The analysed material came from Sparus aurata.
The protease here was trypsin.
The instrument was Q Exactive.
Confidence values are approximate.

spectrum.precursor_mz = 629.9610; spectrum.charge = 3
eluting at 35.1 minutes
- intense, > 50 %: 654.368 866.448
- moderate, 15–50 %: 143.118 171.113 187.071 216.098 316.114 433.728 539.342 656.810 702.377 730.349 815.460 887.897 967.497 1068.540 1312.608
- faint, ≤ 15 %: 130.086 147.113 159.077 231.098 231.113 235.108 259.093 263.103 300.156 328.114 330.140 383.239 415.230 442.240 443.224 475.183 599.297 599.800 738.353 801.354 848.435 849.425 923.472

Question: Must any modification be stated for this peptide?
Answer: No.

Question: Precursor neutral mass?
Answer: With 1.00728 as the proton mass, (m/z − 1.00728) × 3 = 1886.861 Da.

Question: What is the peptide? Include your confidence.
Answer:
1) LGEEFDETTPDDRHVK (0.99)

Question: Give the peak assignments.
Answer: 130.086 (y_1-NH3), 143.118 (a_2), 147.113 (y_1), 159.077 (GE-CO internal), 171.113 (b_2), 187.071 (GE internal), 231.098 (ET internal), 235.108 (FD-CO internal), 259.093 (EE internal), 263.103 (FD internal), 300.156 (b_3), 316.114 (GEE internal), 328.114 (PDD internal), 383.239 (y_3), 433.728 (y_7^2+), 539.342 (y_4), 599.297 (y_10^2+), 599.800 (y_10^2+ isotope), 654.368 (y_5), 656.810 (y_11^2+), 730.349 (y_12^2+), 848.435 (y_7-H2O), 849.425 (y_7-NH3), 866.448 (y_7), 887.897 (y_15^2+), 967.497 (y_8), 1068.540 (y_9), 1312.608 (y_11)